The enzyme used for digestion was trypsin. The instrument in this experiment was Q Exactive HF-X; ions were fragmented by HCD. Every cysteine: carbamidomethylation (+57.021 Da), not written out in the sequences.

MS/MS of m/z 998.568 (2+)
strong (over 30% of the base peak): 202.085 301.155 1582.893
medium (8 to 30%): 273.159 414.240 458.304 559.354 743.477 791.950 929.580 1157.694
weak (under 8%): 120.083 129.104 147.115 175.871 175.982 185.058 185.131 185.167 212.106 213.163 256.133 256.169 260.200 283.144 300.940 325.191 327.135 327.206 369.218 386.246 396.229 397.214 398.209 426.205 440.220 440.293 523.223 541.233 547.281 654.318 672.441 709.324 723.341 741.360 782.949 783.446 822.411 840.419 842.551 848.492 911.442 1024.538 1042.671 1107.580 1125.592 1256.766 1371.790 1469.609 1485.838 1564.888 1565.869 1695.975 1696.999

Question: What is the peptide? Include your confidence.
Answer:
1) SNVLPNDVDLSVALTPTLK | very strong

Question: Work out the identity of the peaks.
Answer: [(129.104, "y(1)-H2O"), (147.115, "y(1)"), (185.058, "b(2)-NH3"), (185.131, "internal AL"), (185.167, "internal VL-CO"), (202.085, "b(2)"), (212.106, "internal PN"), (213.163, "internal VL"), (260.200, "y(2)"), (273.159, "a(3)"), (283.144, "b(3)-H2O"), (301.155, "b(3)"), (325.191, "internal LPN"), (327.135, "internal PND"), (327.206, "internal NVL"), (386.246, "a(4)"), (396.229, "b(4)-H2O"), (397.214, "b(4)-NH3"), (414.240, "b(4)"), (426.205, "internal PNDV"), (440.220, "internal LPND"), (440.293, "y(4)-H2O"), (458.304, "y(4)"), (541.233, "internal PNDVD"), (559.354, "y(5)"), (654.318, "internal PNDVDL"), (672.441, "y(6)"), (723.341, "b(7)-NH3"), (743.477, "y(7)"), (782.949, "y(15)-H2O++"), (783.446, "y(15)-H2O++ 13C"), (791.950, "y(15)++"), (822.411, "b(8)-NH3"), (842.551, "y(8)"), (848.492, "y(16)++"), (929.580, "y(9)"), (1042.671, "y(10)"), (1157.694, "y(11)"), (1256.766, "y(12)"), (1371.790, "y(13)"), (1485.838, "y(14)"), (1564.888, "y(15)-H2O"), (1565.869, "y(15)-NH3"), (1582.893, "y(15)"), (1695.975, "y(16)")]

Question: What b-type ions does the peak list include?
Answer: b2, b3 and b4.

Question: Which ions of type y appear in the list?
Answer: y1, y2, y4, y5, y6, y7, y8, y9, y10, y11, y12, y13, y14, y15 and y16.

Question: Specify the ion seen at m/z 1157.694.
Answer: Assignment for m/z 1157.694: y(11), i.e. the last 11 residues (DLSVALTPTLK), charge 1+.